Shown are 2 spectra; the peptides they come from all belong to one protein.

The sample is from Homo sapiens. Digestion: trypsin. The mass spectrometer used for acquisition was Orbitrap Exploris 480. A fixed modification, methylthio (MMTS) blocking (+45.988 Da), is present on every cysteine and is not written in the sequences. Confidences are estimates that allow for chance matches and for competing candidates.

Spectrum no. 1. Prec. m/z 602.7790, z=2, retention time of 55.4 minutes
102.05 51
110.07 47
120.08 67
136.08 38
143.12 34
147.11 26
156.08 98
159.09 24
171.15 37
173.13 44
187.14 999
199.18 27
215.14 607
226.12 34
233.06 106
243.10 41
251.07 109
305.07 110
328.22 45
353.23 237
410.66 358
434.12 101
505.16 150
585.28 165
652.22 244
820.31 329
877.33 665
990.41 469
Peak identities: {"156.08": "y1 +H", "305.07": "y2 +C", "434.12": "y3 +E", "505.16": "y4 +A", "652.22": "y5 +F", "820.31": "y7 +PA", "410.66": "y7²⁺", "877.33": "y8 +G", "990.41": "y9 +L", "215.14": "b2 +TL", "328.22": "b3 +L", "187.14": "a2", "226.12": "internal-GPA", "102.05": "imm(E)", "110.07": "imm(H)", "120.08": "imm(F)"}
Ranking: {"TLLGPAFAECH": 0.99}

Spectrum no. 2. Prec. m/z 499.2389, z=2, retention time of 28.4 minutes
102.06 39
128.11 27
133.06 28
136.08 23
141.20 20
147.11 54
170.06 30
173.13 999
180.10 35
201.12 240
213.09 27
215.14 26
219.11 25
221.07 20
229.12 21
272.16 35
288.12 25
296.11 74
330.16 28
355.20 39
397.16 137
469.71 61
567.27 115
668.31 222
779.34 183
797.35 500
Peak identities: {"147.11": "y1 +K", "296.11": "y2 +C", "397.16": "y3 +T", "567.27": "y5 +GL", "668.31": "y6 +T", "797.35": "y7 +E", "201.12": "b2 +SL", "330.16": "b3 +E", "779.34": "y7-H2O", "173.13": "a2", "215.14": "internal-LT", "288.12": "internal-ETG", "102.06": "imm(E)"}
Ranking: {"SLETGLTCK": 0.99}

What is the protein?
Mucin-5B (MUC5B, Q9HC84).